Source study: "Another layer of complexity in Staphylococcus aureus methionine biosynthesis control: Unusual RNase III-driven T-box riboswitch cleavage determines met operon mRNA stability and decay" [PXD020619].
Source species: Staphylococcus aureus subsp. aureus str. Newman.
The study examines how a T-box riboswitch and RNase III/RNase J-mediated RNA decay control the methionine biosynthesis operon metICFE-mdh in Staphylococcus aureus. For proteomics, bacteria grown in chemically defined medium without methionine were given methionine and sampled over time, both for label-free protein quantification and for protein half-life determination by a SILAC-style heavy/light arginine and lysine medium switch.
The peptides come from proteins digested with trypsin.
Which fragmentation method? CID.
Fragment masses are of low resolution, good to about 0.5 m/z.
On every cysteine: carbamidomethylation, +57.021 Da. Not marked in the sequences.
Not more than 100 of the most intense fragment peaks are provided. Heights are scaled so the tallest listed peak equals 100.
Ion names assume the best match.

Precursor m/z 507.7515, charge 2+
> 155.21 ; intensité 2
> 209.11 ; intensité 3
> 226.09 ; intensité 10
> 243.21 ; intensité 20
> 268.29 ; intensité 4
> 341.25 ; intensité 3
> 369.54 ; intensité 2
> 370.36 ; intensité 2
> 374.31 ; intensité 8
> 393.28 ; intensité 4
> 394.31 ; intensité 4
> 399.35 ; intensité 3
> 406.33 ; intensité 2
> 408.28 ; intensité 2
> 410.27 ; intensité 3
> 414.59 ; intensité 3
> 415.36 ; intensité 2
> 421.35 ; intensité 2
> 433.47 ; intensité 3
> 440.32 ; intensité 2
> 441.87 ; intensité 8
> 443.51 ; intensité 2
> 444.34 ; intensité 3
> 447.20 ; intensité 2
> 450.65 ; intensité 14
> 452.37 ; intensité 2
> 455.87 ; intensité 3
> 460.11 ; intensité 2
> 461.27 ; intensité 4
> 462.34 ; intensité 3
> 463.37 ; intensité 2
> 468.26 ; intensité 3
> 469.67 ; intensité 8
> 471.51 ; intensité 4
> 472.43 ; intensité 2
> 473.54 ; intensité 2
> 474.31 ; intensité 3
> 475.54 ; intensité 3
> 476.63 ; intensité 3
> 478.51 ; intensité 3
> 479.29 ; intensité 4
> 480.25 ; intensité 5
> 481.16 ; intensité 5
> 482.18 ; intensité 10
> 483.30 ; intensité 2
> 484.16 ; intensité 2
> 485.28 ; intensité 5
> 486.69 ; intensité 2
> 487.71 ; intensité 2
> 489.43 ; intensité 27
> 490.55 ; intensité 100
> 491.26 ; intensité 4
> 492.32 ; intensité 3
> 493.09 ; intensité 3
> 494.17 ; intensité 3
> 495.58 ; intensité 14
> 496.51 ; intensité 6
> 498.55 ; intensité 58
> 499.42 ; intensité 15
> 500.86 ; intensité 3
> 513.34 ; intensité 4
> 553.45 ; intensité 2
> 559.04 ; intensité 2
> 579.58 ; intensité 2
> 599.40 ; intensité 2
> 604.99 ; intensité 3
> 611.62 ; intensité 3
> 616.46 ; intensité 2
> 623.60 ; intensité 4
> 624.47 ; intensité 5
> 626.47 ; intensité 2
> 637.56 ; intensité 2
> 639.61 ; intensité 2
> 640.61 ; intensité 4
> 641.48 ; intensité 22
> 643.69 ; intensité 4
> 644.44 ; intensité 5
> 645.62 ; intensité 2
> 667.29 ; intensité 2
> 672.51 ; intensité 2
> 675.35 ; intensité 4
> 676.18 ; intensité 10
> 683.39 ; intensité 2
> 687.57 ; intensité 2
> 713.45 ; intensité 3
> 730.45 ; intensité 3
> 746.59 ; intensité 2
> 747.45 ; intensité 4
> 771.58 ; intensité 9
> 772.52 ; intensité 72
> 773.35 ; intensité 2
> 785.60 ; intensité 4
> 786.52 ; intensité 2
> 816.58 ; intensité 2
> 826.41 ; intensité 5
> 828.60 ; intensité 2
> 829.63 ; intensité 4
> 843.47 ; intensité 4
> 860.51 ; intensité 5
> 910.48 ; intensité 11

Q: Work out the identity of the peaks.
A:
155.21	y1
226.09	b2-NH3
243.21	b2
268.29	y2
374.31	b3
399.35	y3
450.65	y7++
485.28	b4-NH3
498.55	prec-H2O++
513.34	y4
624.47	y5-NH3
641.48	y5
730.45	b6-NH3
747.45	b6
772.52	y6
773.35	y6 13C
843.47	b7-NH3
860.51	b7

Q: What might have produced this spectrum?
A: NQMQNMLK[+8.0142], probability 99%

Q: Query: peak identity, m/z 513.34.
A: The peak at m/z 513.34 is y4: the last 4 residues (NMLK), charge 1+.